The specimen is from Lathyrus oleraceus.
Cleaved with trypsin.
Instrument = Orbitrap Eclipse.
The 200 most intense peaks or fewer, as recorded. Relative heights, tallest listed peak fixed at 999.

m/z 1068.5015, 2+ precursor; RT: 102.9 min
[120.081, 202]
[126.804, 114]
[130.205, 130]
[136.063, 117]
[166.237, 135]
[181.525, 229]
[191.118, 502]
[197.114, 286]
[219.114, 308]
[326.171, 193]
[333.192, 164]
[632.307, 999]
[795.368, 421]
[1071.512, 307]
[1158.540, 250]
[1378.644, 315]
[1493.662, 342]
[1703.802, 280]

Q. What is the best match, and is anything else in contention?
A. AFVDPIDGYSYIYPSDWK (high)

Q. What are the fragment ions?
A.
120.08  immonium F
191.12  a2
219.11  b2
326.17  internal DPI
333.19  y2
632.31  y5
795.37  y6
1071.51  y8
1158.54  y9
1378.64  y11
1493.66  y12
1703.80  y14